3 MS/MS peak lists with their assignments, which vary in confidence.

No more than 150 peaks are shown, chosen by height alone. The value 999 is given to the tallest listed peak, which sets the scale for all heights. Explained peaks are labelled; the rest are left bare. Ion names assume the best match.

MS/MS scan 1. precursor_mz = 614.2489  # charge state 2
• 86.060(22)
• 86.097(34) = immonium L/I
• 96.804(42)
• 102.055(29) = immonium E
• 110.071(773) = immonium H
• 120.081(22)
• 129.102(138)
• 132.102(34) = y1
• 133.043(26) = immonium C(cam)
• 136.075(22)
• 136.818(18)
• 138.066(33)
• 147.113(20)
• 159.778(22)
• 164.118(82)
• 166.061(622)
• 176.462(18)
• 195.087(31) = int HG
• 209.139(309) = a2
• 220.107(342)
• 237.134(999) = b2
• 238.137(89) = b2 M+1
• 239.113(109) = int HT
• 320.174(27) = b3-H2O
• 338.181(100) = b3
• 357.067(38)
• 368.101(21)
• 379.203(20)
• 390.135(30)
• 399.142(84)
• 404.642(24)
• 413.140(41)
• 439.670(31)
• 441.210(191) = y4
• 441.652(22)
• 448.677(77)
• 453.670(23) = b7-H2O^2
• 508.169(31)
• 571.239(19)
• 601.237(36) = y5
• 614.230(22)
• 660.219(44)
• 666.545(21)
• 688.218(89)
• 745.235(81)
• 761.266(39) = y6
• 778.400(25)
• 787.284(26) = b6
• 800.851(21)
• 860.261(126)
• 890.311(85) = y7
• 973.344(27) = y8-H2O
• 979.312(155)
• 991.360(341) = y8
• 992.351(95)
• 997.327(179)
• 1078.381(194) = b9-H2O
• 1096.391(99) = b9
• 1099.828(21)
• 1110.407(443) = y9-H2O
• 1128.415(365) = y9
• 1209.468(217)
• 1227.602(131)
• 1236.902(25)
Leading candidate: VHTEC[+57.0215]C[+57.0215]HGDL
P(correct): 99%
Other contenders: none in contention
Molecular formula: C48H74N16O18S2
Calculated mass: 1226.4808 Da
Intensity explained: 59%
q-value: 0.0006
Source protein: Albumin (ALB, P02768)
Protein positions: 265-274
Specificity: one end was not made by the enzyme

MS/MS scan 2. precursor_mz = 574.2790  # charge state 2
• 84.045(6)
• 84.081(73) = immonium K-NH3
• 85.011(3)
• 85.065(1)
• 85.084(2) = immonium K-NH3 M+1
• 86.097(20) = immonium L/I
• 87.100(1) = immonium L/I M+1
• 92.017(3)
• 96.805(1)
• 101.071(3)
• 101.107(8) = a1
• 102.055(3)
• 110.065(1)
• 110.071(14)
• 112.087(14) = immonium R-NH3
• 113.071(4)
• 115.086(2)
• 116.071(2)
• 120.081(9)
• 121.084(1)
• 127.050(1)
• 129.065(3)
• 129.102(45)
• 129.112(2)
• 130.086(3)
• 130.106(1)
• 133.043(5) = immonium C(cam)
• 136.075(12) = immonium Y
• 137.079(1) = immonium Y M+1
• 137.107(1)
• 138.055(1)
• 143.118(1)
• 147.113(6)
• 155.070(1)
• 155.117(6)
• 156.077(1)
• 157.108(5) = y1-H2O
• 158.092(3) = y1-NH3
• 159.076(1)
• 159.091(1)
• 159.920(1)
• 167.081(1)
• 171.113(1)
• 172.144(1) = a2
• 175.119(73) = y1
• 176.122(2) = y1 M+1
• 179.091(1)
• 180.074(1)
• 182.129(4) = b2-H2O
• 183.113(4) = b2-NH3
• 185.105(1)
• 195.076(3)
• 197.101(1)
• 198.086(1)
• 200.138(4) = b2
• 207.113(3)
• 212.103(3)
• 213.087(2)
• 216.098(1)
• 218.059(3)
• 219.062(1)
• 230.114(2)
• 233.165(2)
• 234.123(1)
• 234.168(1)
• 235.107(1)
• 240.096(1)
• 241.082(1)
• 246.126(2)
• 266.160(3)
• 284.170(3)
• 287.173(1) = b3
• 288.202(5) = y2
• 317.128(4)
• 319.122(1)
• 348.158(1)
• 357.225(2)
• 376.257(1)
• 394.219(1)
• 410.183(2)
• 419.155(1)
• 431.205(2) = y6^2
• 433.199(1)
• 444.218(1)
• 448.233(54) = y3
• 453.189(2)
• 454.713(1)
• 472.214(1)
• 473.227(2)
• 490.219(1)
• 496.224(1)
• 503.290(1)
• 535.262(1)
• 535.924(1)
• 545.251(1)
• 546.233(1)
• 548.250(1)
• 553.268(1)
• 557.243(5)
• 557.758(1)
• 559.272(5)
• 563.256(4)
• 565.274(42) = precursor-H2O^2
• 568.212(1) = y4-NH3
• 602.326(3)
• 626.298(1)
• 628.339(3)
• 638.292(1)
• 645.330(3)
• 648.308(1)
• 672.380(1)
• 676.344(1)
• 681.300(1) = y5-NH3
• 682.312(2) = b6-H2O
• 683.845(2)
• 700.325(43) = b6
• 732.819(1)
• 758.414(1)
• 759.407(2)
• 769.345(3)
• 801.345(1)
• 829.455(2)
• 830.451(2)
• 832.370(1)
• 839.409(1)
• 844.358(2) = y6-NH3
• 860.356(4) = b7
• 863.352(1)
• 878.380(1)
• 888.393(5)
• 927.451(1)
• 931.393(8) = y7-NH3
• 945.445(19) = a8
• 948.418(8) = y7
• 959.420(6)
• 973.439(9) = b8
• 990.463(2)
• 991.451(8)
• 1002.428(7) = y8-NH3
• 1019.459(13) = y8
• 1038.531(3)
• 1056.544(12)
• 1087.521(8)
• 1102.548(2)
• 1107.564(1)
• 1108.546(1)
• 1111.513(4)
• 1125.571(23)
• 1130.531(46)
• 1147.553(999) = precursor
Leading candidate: KASYLDC[+57.0215]IR plus a sodium ion in place of a proton (+21.982 Da), site not determined
P(correct): 40%
Other contenders: none in contention

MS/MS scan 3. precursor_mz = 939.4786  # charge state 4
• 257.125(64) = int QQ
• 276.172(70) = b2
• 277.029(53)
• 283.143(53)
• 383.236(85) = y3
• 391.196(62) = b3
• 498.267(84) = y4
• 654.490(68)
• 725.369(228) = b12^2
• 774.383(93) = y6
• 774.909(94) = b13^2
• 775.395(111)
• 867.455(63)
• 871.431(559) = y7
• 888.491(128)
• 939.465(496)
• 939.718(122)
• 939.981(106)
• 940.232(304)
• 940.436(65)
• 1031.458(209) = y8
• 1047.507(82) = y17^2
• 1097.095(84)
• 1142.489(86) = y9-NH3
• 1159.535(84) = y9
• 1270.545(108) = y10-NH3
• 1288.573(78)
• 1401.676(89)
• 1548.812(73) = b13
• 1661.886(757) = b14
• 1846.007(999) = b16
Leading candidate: FKDLGEENFK[+57.0215]ALVLIAFAQYLQQC[+57.0215]PFEDHVK
P(correct): 20%
Other contenders: FKDLGE[+57.0215]ENFKALVLIAFAQYLQQC[+57.0215]PFEDHVK (5%); FKDLGEE[+57.0215]NFKALVLIAFAQYLQQC[+57.0215]PFEDHVK (5%)
The fragments leave the site open.

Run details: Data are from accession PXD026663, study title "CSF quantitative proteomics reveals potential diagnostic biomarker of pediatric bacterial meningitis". Taxonomy: Homo sapiens. For digestion, trypsin was used. The peptides were measured on Q Exactive. Multiply charged fragments may be listed at their singly charged m/z, since the data were charge-deconvoluted.